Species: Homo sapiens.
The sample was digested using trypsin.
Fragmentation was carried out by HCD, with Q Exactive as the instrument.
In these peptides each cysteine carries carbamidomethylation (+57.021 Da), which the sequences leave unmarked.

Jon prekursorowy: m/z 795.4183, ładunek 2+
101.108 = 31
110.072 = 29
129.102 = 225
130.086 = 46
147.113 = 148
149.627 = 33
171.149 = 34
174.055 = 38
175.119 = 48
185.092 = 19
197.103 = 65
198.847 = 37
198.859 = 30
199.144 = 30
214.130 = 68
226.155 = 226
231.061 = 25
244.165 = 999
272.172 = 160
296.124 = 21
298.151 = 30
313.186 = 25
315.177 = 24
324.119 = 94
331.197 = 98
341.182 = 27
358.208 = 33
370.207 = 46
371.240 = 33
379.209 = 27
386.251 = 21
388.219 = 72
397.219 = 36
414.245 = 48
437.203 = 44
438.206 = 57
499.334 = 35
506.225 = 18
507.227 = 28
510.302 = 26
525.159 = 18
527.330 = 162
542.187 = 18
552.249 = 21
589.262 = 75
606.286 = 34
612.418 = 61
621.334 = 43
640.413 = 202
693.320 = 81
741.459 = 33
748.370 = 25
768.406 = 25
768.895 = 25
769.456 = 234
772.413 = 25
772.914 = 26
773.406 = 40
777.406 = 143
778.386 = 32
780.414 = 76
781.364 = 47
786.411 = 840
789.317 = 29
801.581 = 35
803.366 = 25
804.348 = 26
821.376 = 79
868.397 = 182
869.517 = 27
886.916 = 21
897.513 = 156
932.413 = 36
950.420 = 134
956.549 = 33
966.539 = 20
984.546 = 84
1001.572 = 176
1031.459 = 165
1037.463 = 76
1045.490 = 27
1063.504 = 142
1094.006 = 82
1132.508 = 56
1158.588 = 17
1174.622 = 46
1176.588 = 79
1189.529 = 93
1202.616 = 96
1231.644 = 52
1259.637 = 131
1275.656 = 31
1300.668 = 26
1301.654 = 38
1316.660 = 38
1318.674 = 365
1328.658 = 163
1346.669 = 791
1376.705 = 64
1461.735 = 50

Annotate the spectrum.
147.11 → y1
244.17 → y2
331.20 → y3
388.22 → y4
606.29 → y5
693.32 → y6
821.38 → y7
950.42 → y8
1063.50 → y9
1176.59 → y10
1275.66 → y11
1376.71 → y12
214.13 → b2
315.18 → b3
414.25 → b4
527.33 → b5
640.41 → b6
769.46 → b7
897.51 → b8
984.55 → b9
1202.62 → b10
1259.64 → b11
1346.67 → b12
129.10 → y1-H2O
130.09 → y1-NH3
226.16 → y2-H2O
313.19 → y3-H2O
370.21 → y4-H2O
589.26 → y5-NH3
803.37 → y7-H2O
804.35 → y7-NH3
932.41 → y8-H2O
1045.49 → y9-H2O
1158.59 → y10-H2O
197.10 → b2-NH3
298.15 → b3-NH3
397.22 → b4-NH3
510.30 → b5-NH3
966.54 → b9-H2O
1328.66 → b12-H2O
386.25 → a4
499.33 → a5
612.42 → a6
741.46 → a7
869.52 → a8
956.55 → a9
1174.62 → a10
1231.64 → a11
1318.67 → a12
786.41 → parent-H2O^2
185.09 → int SP
101.11 → K immonium

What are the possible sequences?
GRTVIIEQSW(+31.99)GSPK
Confidence: 0.90